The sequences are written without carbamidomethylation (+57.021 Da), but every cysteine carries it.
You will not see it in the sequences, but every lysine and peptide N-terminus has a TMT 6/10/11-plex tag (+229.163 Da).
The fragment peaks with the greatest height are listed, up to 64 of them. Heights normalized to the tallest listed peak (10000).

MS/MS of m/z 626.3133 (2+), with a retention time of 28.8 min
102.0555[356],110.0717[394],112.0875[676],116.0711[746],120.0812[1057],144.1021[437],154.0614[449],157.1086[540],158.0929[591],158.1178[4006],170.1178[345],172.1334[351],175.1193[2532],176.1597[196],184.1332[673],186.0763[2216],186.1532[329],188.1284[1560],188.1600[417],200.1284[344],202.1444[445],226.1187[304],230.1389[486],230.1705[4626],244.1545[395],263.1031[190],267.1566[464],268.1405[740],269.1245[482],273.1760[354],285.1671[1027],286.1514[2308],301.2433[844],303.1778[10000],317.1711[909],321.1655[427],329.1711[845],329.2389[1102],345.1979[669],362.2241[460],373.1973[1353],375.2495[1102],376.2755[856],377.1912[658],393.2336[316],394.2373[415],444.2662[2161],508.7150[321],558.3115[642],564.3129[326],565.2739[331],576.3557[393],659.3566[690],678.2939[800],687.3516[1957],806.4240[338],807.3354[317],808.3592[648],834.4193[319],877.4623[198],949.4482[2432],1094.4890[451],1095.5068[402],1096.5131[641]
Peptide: VDNEFDQR (99%)
Formula: C50[13C]4H83N14[15N]O19
Precursor mass error: +2.1 ppm
Backbone bonds with an ion: 7 of 7
From protein: Cytoplasmic dynein 1 heavy chain 1 (Dync1h1, Q9JHU4)
Organism: Mus musculus
Observed mass: 1250.612 Da
Assigned peaks:
m/z 175.1193: y1
m/z 303.1778: y2
m/z 565.2739: y4
m/z 808.3592: y6
m/z 329.2389: b1
m/z 444.2662: b2
m/z 558.3115: b3
m/z 687.3516: b4
m/z 834.4193: b5
m/z 949.4482: b6
m/z 157.1086: y1-18
m/z 158.0929: y1-17
m/z 285.1671: y2-18
m/z 286.1514: y2-17
m/z 301.2433: a1
m/z 659.3566: a4
m/z 806.4240: a5
m/z 263.1031: internal FD
m/z 102.0555: imm E
m/z 112.0875: imm R-17
m/z 120.0812: imm F
m/z 230.1705: whole tag

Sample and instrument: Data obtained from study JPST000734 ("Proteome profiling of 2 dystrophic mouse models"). organism=Mus musculus. Recorded for this sample: strain: C57BL/6 background; material: tibialis anterior muscle; health: mixed: healthy and Duchenne muscular dystrophy models; multiplexed genotypes: wild type, mdx, mdx52 (3 mice each); fraction: IEF fraction 17. The protein sample was treated with trypsin for digestion. Spectra from Q Exactive, fragmentation method HCD.